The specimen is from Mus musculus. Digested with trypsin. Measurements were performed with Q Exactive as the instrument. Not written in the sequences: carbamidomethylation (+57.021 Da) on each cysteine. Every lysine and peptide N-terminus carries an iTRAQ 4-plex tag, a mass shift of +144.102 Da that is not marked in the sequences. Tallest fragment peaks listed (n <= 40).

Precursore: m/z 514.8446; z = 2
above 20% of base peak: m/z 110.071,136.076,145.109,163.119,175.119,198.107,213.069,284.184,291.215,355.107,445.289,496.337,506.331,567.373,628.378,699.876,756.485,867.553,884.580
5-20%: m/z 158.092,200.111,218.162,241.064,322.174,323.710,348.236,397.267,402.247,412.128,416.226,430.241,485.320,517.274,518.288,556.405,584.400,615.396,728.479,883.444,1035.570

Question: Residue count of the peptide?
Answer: A total of 7 residues.

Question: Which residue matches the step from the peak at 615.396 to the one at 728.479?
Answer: Subtraction gives 113.083, which matches the residue mass of leucine or isoleucine (L/I) (113.084).

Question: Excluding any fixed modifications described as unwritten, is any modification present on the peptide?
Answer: Negative.

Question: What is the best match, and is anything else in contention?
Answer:
1) RIVAPGK (98%)

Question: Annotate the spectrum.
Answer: y3 = 445.289; y1 = 291.215; p-NH3^2 = 506.331; tag ion = 145.109; b3-NH3 = 496.337; b4-NH3 = 567.373; b2-NH3 = 397.267; y6 = 728.479; y2 = 348.236; b4 = 584.400; y5 = 615.396; a4 = 556.405

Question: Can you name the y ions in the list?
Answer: y1, y2, y3, y5 and y6.

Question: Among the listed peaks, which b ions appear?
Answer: b4.

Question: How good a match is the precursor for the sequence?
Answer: The computed m/z is 514.8446; the error is therefore +0.1 ppm.